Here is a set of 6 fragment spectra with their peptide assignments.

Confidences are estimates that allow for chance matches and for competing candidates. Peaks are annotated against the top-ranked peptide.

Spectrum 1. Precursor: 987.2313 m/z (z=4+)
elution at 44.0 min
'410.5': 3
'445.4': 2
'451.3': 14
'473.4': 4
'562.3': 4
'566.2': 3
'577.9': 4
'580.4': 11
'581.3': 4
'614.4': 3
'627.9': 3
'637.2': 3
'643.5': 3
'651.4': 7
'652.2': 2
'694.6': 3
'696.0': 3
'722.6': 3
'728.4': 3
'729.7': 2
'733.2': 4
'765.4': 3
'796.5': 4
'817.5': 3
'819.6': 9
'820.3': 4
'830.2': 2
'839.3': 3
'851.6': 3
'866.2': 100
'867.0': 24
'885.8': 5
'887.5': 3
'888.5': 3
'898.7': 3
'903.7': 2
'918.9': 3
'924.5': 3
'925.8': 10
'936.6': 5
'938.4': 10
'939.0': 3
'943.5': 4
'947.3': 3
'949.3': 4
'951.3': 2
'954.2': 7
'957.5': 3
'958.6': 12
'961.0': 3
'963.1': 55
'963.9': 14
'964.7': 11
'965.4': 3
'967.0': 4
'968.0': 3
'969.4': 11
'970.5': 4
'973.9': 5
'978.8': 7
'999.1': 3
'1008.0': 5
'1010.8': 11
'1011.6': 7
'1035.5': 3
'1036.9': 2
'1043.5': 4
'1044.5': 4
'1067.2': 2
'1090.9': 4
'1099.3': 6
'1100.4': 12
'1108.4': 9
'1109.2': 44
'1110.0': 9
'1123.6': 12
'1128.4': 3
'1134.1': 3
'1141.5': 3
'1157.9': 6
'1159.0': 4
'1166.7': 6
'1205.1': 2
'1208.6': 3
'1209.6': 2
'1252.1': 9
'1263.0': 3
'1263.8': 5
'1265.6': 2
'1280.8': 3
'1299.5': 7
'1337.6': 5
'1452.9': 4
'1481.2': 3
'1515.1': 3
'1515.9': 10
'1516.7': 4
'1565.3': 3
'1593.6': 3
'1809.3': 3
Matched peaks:
y1: 451.3
y2: 580.4
y3: 651.4
y4: 722.6
y5: 819.6
y7: 1043.5
y15^2+: 938.4
y16^2+: 967.0
y17^2+: 1010.8
y19^2+: 1108.4
b11^2+: 866.2
b13^2+: 963.9
b16^2+: 1100.4
b17^2+: 1157.9
y6-H3PO4: 888.5
y6-NH3: 969.4
y7-H3PO4^2+: 473.4
b8-NH3: 1123.6
parent-H3PO4^4+: 963.1
y2 isotope: 581.3
y3 isotope: 652.2
y6-NH3 isotope: 970.5
Sequence: [TMTpro]-ESSTESSQSAK[TMTpro]PVSGQDTSGNTEGS[Phospho]PAAEK[TMTpro]
How sure: probable
Competing matches: n/a
Error: +0.4 ppm
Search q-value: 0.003
From protein: Chloride channel CLIC-like protein 1 (CLCC1, Q96S66)
Protein positions: 485-514
Measured neutral mass: 3944.896 Da
Residues whose order the peaks leave open: E1-K11, P12-V13, T18-E23, G24-S25

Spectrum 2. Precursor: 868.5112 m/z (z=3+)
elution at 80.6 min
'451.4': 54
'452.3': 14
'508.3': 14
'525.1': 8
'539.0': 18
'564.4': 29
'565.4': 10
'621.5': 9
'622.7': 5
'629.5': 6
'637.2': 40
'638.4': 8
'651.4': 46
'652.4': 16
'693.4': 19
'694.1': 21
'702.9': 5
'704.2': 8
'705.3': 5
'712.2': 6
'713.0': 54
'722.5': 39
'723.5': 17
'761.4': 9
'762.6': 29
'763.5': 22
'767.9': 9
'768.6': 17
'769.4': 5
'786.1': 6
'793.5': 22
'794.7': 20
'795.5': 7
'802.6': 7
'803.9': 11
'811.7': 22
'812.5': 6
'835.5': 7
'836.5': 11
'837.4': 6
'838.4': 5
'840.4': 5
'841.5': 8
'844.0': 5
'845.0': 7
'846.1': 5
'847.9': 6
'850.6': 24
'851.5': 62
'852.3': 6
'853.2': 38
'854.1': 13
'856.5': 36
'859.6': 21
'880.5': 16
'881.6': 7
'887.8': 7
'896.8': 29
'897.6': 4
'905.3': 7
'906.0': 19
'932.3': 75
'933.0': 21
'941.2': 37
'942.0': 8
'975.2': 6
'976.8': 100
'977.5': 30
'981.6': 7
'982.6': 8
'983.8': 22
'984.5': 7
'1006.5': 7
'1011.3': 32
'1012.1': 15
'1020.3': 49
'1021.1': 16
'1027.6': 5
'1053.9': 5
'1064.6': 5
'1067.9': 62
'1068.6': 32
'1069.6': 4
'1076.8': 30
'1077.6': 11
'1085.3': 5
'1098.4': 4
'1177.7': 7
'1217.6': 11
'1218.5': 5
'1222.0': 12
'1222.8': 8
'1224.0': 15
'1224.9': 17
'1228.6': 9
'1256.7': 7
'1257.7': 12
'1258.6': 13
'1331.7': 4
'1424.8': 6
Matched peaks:
y1: 451.4
y2: 564.4
y3: 651.4
y4: 722.5
y5: 793.5
y6: 880.5
y7: 981.6
y8: 1068.6
y9: 1217.6
y15^2+: 1085.3
b4^2+: 539.0
b6^2+: 637.2
b7^2+: 693.4
b8^2+: 767.9
b12^2+: 941.2
b13^2+: 976.8
b14^2+: 1020.3
b10-H2O^2+: 853.2
b12-H2O^2+: 932.3
b14-H2O^2+: 1011.3
b15-H2O^2+: 1067.9
b9^2+ or y13-H2O^2+: 811.7
b15^2+ or b4: 1076.8
y1 isotope: 452.3
y2 isotope: 565.4
y3 isotope: 652.4
y4 isotope: 723.5
y6 isotope: 881.6
y8 isotope: 1069.6
y9 isotope: 1218.5
Sequence: [TMTpro]-EK[TMTpro]PLPVIC[Methylthio]STSAASLK[TMTpro] via the M+1 peak
How sure: confident
Competing matches: n/a
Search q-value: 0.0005
From protein: Sex comb on midleg-like protein 2 (SCML2, Q9UQR0)
Protein positions: 317-332
Measured neutral mass: 2602.512 Da (M+1 peak)
Residues whose order the peaks leave open: K2-L4, P5-V6

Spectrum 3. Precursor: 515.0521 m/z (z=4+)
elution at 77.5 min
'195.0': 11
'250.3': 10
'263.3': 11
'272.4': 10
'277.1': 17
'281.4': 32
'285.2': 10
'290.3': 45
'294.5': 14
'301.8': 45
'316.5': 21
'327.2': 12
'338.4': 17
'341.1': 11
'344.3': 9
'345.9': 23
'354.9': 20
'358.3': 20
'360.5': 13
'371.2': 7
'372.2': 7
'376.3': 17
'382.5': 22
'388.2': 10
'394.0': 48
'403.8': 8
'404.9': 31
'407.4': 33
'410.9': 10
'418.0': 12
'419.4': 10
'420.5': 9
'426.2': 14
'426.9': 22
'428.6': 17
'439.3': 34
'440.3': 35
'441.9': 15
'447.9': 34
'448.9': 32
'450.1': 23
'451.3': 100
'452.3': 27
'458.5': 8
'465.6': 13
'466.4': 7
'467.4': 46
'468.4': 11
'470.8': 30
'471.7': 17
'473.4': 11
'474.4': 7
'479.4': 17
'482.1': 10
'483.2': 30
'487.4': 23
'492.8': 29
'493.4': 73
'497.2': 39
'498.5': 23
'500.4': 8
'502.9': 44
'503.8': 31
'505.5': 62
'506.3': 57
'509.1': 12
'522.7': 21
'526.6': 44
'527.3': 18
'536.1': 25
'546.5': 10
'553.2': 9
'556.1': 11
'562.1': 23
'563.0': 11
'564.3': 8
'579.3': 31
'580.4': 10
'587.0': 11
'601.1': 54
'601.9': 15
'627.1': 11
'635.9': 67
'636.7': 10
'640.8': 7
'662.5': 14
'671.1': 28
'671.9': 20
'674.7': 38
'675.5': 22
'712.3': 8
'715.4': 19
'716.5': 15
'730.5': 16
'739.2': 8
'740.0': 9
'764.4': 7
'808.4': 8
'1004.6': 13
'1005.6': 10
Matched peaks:
y1: 451.3
y2: 579.3
y2^2+: 290.3
y6^2+: 526.6
y7^2+: 562.1
y9^2+: 671.1
b2: 505.5
b4: 715.4
b6^2+: 467.4
b7: 1004.6
b7^2+: 502.9
b9^2+: 601.1
b10^2+: 674.7
b11^2+: 739.2
y1 isotope: 452.3
y2 isotope: 580.4
b7 isotope: 1005.6
Sequence: [TMTpro]-SIPLAM[Oxidation]APVFEQK[TMTpro] via the M+2 peak
How sure: confident
Competing matches: n/a
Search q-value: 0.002
From protein: Coatomer subunit gamma-2 (COPG2, Q9UBF2)
Protein positions: 578-590
Measured neutral mass: 2056.179 Da (M+2 peak)
Residues whose order the peaks leave open: S1-I2, P3-L4, A5-M6, P8-V9

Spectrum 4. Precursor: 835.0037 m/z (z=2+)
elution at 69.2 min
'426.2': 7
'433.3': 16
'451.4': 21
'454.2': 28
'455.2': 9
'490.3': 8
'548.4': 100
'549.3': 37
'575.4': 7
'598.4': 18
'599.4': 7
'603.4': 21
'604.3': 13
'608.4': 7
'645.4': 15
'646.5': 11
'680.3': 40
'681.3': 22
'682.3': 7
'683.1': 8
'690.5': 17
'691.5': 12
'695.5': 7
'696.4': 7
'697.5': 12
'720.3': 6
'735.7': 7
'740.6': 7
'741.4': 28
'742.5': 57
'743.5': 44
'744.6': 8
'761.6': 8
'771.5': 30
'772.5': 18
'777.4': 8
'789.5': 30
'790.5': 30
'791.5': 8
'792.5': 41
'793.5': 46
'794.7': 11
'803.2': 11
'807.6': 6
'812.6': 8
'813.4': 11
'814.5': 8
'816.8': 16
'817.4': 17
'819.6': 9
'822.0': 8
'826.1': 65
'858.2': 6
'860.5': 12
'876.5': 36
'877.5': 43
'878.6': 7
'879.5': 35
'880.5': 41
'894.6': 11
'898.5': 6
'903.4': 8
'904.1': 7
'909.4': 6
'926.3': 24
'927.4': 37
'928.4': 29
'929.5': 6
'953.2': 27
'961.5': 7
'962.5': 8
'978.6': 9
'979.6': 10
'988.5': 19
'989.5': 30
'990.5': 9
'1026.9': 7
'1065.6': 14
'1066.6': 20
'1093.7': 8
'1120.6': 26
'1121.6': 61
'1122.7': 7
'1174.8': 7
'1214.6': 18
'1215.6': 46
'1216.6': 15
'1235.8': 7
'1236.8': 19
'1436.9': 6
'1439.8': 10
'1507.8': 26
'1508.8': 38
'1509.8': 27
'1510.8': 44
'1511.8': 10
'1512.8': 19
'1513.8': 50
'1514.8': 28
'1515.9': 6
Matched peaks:
y1: 451.4
y2: 548.4
y3: 695.5
y4: 792.5
y5: 879.5
y6: 978.6
y7: 1065.6
y9: 1235.8
b1: 433.3
b2: 490.3
b3: 603.4
b4: 690.5
b5: 789.5
b6: 876.5
b8: 1120.6
y6-NH3: 961.5
b5-H2O: 771.5
a3: 575.4
y2 isotope: 549.3
b5-H2O isotope: 772.5
Sequence: [TMTpro]-QGLSVSPFPK[TMTpro] via the M+1 peak
How sure: confident
Competing matches: n/a
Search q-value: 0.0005
From protein: Histone-lysine N-methyltransferase ASH1L (ASH1L, Q9NR48)
Protein positions: 879-888
Measured neutral mass: 1667.993 Da (M+1 peak)
Residues whose order the peaks leave open: none

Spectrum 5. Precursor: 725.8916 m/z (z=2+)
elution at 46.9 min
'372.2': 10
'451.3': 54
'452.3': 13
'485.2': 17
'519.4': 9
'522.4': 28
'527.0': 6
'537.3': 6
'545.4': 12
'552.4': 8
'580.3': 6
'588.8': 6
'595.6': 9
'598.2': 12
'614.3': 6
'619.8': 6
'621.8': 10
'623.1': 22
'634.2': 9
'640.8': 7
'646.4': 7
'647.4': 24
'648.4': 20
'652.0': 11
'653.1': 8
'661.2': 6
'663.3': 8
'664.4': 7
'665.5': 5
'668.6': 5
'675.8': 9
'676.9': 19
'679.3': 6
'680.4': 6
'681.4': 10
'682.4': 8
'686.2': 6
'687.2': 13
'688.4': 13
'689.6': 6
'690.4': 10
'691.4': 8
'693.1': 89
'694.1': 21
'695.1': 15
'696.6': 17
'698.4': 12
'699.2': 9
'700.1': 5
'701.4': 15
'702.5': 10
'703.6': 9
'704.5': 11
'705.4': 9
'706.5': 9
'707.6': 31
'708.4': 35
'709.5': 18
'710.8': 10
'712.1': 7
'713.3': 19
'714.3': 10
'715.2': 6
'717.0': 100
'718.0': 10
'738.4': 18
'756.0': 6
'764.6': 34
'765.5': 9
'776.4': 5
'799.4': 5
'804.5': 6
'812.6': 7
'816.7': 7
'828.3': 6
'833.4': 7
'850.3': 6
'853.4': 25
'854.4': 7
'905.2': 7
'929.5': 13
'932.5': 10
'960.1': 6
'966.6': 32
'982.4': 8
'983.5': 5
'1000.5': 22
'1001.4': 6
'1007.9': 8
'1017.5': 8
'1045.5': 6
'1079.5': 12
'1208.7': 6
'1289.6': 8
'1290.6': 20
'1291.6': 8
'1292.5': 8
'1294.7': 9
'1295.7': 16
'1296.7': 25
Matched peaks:
y1: 451.3
y2: 522.4
y4: 738.4
y5: 853.4
y6: 966.6
y7: 1079.5
y8: 1208.7
b3: 372.2
b4: 485.2
b5: 598.2
b6: 713.3
b7: 828.3
b8: 929.5
b9: 1000.5
b5-H2O: 580.3
b9-H2O: 982.4
parent-H2O^2+: 717.0
y1 isotope: 452.3
b6 isotope: 714.3
y5 isotope: 854.4
b9 isotope: 1001.4
Sequence: NQEILDDTAK[TMTpro]
How sure: confident
Competing matches: n/a
Error: +3.5 ppm
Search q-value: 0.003
From protein: Transport and Golgi organization protein 1 homolog (MIA3, Q5JRA6)
Protein positions: 1275-1284
Measured neutral mass: 1449.769 Da
Residues whose order the peaks leave open: N1-Q2

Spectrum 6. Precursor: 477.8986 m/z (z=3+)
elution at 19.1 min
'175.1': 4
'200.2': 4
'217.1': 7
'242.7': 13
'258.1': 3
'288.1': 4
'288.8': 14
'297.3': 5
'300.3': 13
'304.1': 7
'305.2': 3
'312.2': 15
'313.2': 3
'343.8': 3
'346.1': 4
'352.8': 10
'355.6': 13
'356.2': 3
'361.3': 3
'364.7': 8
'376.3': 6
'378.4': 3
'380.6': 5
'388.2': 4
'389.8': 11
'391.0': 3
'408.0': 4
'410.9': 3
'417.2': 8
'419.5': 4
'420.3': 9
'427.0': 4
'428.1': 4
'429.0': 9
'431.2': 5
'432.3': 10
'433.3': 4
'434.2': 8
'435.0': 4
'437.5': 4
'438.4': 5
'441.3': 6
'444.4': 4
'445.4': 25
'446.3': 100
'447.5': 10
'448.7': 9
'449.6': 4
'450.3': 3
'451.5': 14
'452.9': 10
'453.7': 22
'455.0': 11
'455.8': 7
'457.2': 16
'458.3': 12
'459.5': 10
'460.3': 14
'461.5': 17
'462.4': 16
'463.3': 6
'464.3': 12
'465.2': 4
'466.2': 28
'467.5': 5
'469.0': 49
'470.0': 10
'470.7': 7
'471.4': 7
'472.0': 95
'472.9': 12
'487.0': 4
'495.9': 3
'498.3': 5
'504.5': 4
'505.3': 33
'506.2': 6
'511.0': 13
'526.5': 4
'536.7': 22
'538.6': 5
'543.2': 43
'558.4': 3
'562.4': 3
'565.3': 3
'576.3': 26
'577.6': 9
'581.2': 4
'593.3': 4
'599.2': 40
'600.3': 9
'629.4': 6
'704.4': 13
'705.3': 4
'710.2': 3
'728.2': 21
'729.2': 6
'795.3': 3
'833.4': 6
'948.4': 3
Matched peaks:
y1: 175.1
y2: 312.2
y4^2+: 242.7
y5: 599.2
y5^2+: 300.3
y6: 728.2
y6^2+: 364.7
y7^2+: 429.0
y8^2+: 464.3
b1: 376.3
b2: 505.3
b3: 576.3
b4: 704.4
b5: 833.4
b5^2+: 417.2
b6: 948.4
b3-H2O: 558.4
y9^3+ or b4^2+: 352.8
parent-H2O^3+: 472.0
b2 isotope: 506.2
y5 isotope: 600.3
b4 isotope: 705.3
y6 isotope: 729.2
Sequence: [TMTpro]-AEAQEN[Deamidated]GDHR
How sure: confident
Competing matches: n/a
Error: +2.0 ppm
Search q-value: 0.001
From protein: Forkhead box protein K2 (FOXK2, Q01167)
Protein positions: 513-522
Measured neutral mass: 1430.674 Da
Residues whose order the peaks leave open: G7-D8

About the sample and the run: The sample analysed here came from Homo sapiens. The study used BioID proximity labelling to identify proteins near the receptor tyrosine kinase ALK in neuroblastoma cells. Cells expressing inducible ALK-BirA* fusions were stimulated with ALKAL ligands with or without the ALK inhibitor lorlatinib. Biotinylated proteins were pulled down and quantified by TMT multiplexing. Sample details: strain: neuroblastoma cell line expressing inducible ALK-BirA*; material: cells; extract: streptavidin pull-down of biotinylated proteins. Protease: trypsin. Acquisition details: instrument Orbitrap Fusion Lumos, fragmentation CID. The fragment scans are low resolution (about ±0.5 m/z).